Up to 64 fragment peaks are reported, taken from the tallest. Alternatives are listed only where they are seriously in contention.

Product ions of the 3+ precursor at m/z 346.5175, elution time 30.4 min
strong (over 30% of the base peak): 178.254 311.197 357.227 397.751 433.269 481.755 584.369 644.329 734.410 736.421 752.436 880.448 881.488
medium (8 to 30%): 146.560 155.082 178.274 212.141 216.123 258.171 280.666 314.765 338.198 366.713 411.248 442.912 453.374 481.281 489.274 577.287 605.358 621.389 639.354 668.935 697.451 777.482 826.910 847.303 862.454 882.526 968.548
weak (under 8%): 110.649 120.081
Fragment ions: 411.248: y3 +HVR; 621.389: y5 +PI; 311.197: y5^2; 258.171: z2 +VR; 605.358: z5 +PIH; 734.410: z6 +E; 644.329: c6; 880.448: c8 +HV; 366.713: y6-H2O^2
Plausible peptides:
1) EASEPIHVR - 0.99
Modifications: none
Error: +0.5 ppm
Explained intensity: 28%
Protein: Exonuclease 1 (EXO1, Q9UQ84)
Taxon: Homo sapiens
Residues the ladder does not order: E1-S3, P5-I6

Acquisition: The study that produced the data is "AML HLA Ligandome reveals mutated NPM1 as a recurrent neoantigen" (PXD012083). The origin of the sample is Homo sapiens. Experimental condition: clinical group: acute myeloid leukemia; extract: HLA-bound peptides (immunoprecipitation). No digest: the peptides were measured without adding a protease. The technique used to fragment the peptides was EThcD.